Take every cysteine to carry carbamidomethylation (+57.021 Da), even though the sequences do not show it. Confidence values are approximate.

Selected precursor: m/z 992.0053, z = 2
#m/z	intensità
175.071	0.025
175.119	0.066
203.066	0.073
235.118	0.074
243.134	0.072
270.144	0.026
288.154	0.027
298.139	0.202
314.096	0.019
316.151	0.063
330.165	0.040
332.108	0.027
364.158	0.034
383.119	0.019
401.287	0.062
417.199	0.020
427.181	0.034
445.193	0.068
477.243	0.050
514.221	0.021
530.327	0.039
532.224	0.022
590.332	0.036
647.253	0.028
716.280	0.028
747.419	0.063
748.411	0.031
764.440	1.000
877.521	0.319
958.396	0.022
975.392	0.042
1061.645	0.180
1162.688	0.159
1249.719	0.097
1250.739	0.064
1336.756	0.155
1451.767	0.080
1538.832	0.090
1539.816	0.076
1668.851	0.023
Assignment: DSLESDSSTAIIPHELIR
How sure: high
Monoisotopic mass: 1981.9956 Da
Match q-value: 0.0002
Precursor neutral mass: 1981.996 Da
Residues whose order the peaks leave open: D1-S2, A10-I11, P13-H14
Peaks accounted for: a2 = 175.071 | y1 = 175.119 | b2 = 203.066 | internal PH = 235.118 | internal LE = 243.134 | a3 = 288.154 | b3-18 = 298.139 | internal ESD-18 = 314.096 | b3 = 316.151 | internal SLE = 330.165 | internal ESD = 332.108 | internal PHE = 364.158 | y3 = 401.287 | a4 = 417.199 | b4-18 = 427.181 | b4 = 445.193 | internal IPHE = 477.243 | b5-18 = 514.221 | y4 = 530.327 | b5 = 532.224 | internal PHELI = 590.332 | b6 = 647.253 | b7-18 = 716.280 | y6-17 = 747.419 | y6 = 764.440 | y7 = 877.521 | b10-18 = 975.392 | y9 = 1061.645 | y10 = 1162.688 | y11 = 1249.719 | y12 = 1336.756 | y13 = 1451.767 | y14 = 1538.832

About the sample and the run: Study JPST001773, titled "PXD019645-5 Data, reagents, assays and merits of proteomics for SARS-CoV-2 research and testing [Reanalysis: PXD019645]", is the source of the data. Protein cleavage by trypsin. Instrument for these spectra: Orbitrap Fusion Lumos.